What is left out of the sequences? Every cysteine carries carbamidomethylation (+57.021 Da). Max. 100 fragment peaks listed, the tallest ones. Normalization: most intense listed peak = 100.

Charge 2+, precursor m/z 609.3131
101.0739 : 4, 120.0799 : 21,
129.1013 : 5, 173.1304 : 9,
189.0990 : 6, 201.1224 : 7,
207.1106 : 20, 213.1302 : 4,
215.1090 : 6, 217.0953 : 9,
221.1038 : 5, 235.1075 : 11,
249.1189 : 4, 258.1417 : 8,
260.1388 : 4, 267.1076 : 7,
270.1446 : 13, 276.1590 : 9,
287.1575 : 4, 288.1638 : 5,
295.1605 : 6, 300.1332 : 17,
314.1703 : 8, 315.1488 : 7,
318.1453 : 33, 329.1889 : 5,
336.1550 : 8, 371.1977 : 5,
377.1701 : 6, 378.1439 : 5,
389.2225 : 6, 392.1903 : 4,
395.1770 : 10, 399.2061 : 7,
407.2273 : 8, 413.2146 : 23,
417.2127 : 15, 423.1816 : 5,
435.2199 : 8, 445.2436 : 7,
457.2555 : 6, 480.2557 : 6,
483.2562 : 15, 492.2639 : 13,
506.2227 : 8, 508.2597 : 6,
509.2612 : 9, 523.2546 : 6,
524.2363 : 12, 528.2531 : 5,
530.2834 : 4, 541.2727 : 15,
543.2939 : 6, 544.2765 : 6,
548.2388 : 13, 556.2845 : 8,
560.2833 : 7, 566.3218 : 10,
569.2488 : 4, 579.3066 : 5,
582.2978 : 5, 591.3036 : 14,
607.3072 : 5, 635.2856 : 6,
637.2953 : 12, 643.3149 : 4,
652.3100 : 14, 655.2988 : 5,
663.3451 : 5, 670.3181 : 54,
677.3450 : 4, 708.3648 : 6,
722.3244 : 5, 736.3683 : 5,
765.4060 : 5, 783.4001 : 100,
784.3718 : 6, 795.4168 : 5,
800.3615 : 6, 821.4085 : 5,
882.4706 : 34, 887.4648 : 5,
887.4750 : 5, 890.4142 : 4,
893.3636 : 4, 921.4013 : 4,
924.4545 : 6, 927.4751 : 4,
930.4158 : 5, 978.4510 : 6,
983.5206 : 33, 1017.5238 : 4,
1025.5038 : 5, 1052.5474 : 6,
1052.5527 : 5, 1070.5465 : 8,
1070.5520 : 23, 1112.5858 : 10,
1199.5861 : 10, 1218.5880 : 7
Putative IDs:
1) FSTVIEQHEK (firm)
Calculated monoisotopic mass: 1216.6088 Da
Precursor mass error: +2.3 ppm
Bonds covered: 8 of 9
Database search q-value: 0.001
Neutral mass: 1216.612 Da
Order not fixed by the main ion series: E9-K10
Peak assignments:
ion	m/z
imm F	120.0799
y1-H2O	129.1013
int. TV-CO	173.1304
int. TV	201.1224
a2	207.1106
b2-H2O	217.0953
b2	235.1075
y2-H2O	258.1417
int. HE	267.1076
y2	276.1590
b3-H2O	318.1453
b3	336.1550
a4	407.2273
y3	413.2146
b4-H2O	417.2127
b4	435.2199
y8-H2O 2+	483.2562
y8 2+	492.2639
y4-H2O	523.2546
y4	541.2727
y5-H2O	652.3100
y5	670.3181
b6	677.3450
y6	783.4001
y7	882.4706
b8-H2O	924.4545
y8	983.5206
y9-H2O	1052.5474
y9	1070.5465

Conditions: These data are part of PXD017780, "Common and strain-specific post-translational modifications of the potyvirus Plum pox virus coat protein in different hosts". Proteins were cut into peptides with trypsin. Source instrument: TripleTOF 5600.